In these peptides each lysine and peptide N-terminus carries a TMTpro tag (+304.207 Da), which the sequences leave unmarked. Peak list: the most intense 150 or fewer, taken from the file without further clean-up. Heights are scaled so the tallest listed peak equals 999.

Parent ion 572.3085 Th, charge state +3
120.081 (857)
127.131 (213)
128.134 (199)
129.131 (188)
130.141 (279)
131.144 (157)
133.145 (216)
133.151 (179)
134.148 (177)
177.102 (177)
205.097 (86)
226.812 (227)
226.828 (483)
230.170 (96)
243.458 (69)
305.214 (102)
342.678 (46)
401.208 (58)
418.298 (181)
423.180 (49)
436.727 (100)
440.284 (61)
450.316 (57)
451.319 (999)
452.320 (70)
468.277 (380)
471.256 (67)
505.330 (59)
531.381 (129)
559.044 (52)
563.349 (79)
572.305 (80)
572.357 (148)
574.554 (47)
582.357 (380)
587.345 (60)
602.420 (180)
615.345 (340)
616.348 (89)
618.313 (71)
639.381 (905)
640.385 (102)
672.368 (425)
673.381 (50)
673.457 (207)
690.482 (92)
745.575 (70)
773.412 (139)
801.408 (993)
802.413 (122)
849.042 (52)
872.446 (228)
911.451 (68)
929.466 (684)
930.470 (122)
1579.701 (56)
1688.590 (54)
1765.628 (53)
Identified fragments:
ion	m/z
Imm-F	120.081
reporter ion	127.131
reporter ion	128.134
reporter ion	129.131
reporter ion	130.141
reporter ion	131.144
reporter ion	133.145
reporter ion	133.151
reporter ion	134.148
int. FG-CO	177.102
int. FG	205.097
whole tag	305.214
a1+	440.284
y1+	451.319
y1+ 13C	452.320
b1+	468.277
p+++	572.305
y2+	582.357
a2+	587.345
b2+	615.345
b2+ 13C	616.348
y3+	639.381
y3+ 13C	640.385
b3+	672.368
a4+	773.412
b4+	801.408
b4+ 13C	802.413
b5+	872.446
b6-H2O+	911.451
b6+	929.466
b6+ 13C	930.470
Likeliest peptide: YFGEAGFGMK
Confidence in the match: 0.99
Calculated monoisotopic mass: 1713.9046 Da | Intensity explained: 76% | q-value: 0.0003 | Measured neutral mass: 1713.904 Da | Residues whose order the peaks leave open: none

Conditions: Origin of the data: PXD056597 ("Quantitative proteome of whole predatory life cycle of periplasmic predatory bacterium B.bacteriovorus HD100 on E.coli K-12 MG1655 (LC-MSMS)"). The sample originates from Bdellovibrio bacteriovorus HD100. The sample: strain: HD100 and K-12 MG1655; material: cell pellet; genotype: wild type; medium: Ca/HEPES buffer. The protein sample was treated with trypsin for digestion. The measurements were made on Orbitrap Fusion Lumos.